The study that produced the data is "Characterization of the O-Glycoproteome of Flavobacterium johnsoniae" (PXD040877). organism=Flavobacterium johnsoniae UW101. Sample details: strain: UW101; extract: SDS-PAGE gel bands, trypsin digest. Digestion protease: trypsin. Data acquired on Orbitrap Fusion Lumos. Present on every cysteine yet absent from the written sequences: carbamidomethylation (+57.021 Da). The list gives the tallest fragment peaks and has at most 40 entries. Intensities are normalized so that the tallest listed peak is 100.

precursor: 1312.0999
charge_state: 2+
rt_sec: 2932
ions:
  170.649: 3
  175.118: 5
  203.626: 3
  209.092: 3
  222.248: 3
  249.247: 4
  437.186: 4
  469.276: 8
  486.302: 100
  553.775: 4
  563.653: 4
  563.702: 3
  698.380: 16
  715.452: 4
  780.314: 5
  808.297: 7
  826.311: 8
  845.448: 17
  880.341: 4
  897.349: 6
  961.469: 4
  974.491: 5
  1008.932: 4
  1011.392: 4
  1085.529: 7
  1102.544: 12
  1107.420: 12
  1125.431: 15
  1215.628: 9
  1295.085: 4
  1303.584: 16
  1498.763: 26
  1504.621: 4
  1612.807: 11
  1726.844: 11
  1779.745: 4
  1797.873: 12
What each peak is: 175.118 -> y(1), 437.186 -> int(HANN), 469.276 -> y(4)-17, 486.302 -> y(4), 698.380 -> y(6), 808.297 -> b(8)-18, 826.311 -> b(8), 845.448 -> y(7), 897.349 -> b(9), 974.491 -> y(8), 1011.392 -> b(10), 1085.529 -> y(9)-17, 1102.544 -> y(9), 1107.420 -> b(11)-18, 1125.431 -> b(11), 1215.628 -> y(10), 1303.584 -> p-17^2+, 1498.763 -> y(12), 1504.621 -> b(14)-17, 1612.807 -> y(13), 1726.844 -> y(14), 1797.873 -> y(15)
Interpretation: [Delta:H(2)C(2)]-TGM[Oxidation]GDGQHANNPWLQEFPDPITR - fair